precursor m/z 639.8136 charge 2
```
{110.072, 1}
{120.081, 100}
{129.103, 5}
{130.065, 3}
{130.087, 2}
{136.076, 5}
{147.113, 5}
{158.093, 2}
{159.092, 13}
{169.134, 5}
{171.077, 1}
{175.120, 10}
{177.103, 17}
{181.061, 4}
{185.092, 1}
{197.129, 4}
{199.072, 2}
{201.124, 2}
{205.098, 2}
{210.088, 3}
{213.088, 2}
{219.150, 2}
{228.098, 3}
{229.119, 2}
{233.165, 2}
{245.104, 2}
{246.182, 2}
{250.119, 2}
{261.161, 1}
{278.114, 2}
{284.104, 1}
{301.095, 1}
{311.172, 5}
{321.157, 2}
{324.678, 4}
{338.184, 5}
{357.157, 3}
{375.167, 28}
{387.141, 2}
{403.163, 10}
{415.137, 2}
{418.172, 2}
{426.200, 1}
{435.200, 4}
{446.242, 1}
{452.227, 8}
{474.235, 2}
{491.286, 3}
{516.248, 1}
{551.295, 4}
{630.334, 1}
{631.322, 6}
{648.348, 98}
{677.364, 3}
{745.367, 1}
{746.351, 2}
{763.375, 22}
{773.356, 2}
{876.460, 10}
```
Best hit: [Gln->pyro-Glu]-QSGFLDPVNYR
Chance of being right: 99%
Lower-ranked matches: none close
Precursor error: +6.7 ppm
Matched intensity: 87%
Cleavages seen: 8 of 10
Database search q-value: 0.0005
Neutral mass: 1277.613 Da
Order not fixed by the main ion series: Q1-S2, G3-F4
Peak assignments: [(120.081, "F immonium"), (136.076, "Y immonium"), (158.093, "y1-17"), (169.134, "int. PV-28"), (171.077, "a2"), (175.120, "y1"), (177.103, "int. GF-28"), (181.061, "b2-18"), (185.092, "int. DP-28"), (197.129, "int. PV"), (199.072, "b2"), (201.124, "int. LD-28"), (205.098, "int. GF"), (213.088, "int. DP"), (228.098, "a3"), (229.119, "int. LD"), (233.165, "int. FL-28"), (250.119, "int. NY-28"), (261.161, "int. FL"), (278.114, "int. NY"), (311.172, "int. PVN"), (321.157, "y2-17"), (324.678, "y5(2+)"), (338.184, "y2"), (375.167, "a4"), (403.163, "b4"), (426.200, "int. DPVN"), (435.200, "y3-17"), (452.227, "y3"), (474.235, "int. PVNY"), (516.248, "b5"), (551.295, "y4"), (631.322, "y5-17"), (648.348, "y5"), (745.367, "y6-18"), (746.351, "y6-17"), (763.375, "y6"), (876.460, "y7")]

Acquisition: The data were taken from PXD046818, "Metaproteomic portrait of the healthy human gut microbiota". Conditions of this sample: organism: human gut metagenome; material: feces; clinical group: healthy. Digestion: trypsin. Data were collected with HCD fragmentation on orbitrap.